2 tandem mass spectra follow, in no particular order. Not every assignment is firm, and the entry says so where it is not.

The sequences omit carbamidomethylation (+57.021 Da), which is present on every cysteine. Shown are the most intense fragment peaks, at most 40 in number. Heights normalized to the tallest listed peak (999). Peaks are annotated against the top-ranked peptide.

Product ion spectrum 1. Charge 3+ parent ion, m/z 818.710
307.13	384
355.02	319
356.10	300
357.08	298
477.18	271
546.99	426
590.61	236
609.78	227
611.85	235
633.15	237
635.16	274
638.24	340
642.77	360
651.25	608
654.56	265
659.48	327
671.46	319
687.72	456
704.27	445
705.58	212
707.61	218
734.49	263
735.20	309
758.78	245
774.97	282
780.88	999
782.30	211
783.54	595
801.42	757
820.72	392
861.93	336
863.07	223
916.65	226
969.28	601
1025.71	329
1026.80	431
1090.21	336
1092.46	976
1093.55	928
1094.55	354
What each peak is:
307.13 → y(2) +CK
477.18 → y(4) +AV
635.16 → y(6) +GT
1092.46 → y(10)
546.99 → y(10)²⁺
1090.21 → y(19)²⁺
Sequence: DCKDVDECVLKPSICGTAVCK - 90%
Mods: only the fixed ones
Elemental formula: C99H168N28O36S4
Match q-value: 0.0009
Residues whose order the peaks leave open: D1-C2, K3-K11, P12-C15, G16-T17, A18-V19, C20-K21

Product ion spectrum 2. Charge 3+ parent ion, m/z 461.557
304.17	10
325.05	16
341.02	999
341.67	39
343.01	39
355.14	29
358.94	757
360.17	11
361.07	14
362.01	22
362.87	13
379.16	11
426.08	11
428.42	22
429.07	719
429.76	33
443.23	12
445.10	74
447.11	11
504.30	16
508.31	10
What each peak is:
358.94 → b(4)
Sequence: (+42.01)-ATGSAQGSFTGQTK - 40%; or LQHELEEAEER - 25%
The fragments do not clearly separate these candidates.

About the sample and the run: Protein cleavage by trypsin. Acquired on LTQ Orbitrap Elite. Low-resolution MS/MS; allow 0.5 m/z on fragment masses.